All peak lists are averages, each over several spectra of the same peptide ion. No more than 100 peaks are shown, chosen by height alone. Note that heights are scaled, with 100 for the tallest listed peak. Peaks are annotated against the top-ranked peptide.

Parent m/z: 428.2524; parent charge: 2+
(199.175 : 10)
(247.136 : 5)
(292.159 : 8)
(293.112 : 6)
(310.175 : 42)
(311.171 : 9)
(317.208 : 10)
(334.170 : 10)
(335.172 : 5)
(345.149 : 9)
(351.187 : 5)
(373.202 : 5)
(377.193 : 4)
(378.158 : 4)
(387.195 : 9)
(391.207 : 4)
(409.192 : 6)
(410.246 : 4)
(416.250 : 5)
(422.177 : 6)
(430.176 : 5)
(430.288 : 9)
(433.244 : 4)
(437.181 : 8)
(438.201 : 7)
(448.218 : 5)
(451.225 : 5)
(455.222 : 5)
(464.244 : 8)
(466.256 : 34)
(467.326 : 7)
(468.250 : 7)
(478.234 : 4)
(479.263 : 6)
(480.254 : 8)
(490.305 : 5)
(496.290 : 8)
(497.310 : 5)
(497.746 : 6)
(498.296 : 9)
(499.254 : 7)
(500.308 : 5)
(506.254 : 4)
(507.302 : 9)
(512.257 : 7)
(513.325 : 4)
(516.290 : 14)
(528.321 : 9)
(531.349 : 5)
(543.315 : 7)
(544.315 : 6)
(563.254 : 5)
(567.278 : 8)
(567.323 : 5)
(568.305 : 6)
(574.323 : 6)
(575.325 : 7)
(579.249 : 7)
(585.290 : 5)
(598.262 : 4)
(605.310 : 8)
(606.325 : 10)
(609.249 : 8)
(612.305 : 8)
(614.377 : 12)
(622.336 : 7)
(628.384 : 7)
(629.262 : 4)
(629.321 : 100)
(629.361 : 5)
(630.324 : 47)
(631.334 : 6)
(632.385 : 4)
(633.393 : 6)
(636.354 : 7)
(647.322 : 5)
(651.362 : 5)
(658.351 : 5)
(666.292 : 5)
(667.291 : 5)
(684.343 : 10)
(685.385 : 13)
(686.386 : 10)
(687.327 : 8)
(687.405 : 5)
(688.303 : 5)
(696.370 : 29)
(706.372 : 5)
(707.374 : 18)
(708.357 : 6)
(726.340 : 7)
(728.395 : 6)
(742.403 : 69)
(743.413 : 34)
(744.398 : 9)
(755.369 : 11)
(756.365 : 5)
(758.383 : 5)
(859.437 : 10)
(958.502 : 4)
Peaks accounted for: 310.175 (y2), 466.256 (y4), 629.321 (y5), 742.403 (y6), 612.305 (y5-17), 528.321 (b5-18), 199.175 (a2), 334.170 (internal LYG), 433.244 (internal LYGV), 335.172 (internal LYG+i), 630.324 (y5+i), 631.334 (y5+2i), 743.413 (y6+i)
Assignment: LLYGVYK (confident)
Calculated mass: 854.4902 Da; Backbone bonds with an ion: 4 of 6

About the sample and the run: The sample was prepared from Zea mays. Fragmentation = CID.